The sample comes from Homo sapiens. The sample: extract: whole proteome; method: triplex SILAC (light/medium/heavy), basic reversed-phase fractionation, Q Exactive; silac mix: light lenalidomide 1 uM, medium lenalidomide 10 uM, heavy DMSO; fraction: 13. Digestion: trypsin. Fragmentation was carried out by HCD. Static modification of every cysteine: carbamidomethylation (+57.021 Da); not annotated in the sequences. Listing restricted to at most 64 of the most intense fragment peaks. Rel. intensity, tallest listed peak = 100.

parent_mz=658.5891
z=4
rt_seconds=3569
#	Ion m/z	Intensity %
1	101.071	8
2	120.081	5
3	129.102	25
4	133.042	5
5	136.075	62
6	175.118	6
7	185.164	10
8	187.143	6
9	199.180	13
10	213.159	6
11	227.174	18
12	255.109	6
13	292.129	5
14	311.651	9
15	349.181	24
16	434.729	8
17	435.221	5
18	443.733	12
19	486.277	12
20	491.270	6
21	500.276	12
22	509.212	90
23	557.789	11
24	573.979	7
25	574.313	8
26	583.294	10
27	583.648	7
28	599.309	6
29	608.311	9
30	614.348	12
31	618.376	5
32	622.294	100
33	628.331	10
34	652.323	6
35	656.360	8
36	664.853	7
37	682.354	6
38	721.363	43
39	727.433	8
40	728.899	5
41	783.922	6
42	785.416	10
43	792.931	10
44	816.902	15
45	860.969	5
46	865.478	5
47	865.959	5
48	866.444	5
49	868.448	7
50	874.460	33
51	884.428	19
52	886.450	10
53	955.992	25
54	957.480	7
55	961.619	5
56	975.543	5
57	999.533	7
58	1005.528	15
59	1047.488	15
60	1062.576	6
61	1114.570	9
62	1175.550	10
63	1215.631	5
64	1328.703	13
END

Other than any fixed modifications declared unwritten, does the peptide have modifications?
No, there is none to report.

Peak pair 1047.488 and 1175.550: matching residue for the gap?
Observed difference: 128.062. Matching residue: glutamine (Q). Residue mass: 128.059.

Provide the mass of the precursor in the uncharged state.
2630.327 Da. Working: subtract the proton mass 1.00728 from the m/z, then multiply by 4.

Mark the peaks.
y1 +R (175.118) | y3 +SS (349.181) | y4 +C (509.212) | y4 2+ (255.109) | y5 +L (622.294) | y5 2+ (311.651) | y6 +V (721.363) | y7 +Y (884.428) | y8 +Y (1047.488) | y9 +Q (1175.550) | y10 2+ +K (652.323) | y10 3+ (435.221) | y13 2+ +DTI (816.902) | b6 (785.416) | b7 +T (886.450) | b7 2+ (443.733) | b8 +L (999.533) | b8 2+ (500.276) | b9 +D (1114.570) | b9 2+ (557.789) | b10 2+ +T (608.311) | b11 +I (1328.703) | b11 2+ (664.853) | b12 2+ +K (728.899) | b13 2+ +Q (792.931) | b14 2+ +Y (874.460) | b15 2+ +Y (955.992) | b16 2+ +V (1005.528) | b7-H2O (868.448) | b7-H2O 2+ (434.729) | b8-H2O 2+ (491.270) | b10-H2O 2+ (599.309) | b13-H2O 2+ (783.922) | internal-VL-CO (185.164) | internal-VL (213.159) | internal-QY (292.129) | immonium Q (101.071) | immonium C(cam) (133.042) | immonium Y (136.075)

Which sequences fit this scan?
1) LKREEETLDTIKQYYVLCSSR	secure

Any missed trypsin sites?
3 (after K2, R3 and K12).

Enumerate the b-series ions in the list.
b6, b7, b8, b9, b10, b11, b12, b13, b14, b15 and b16.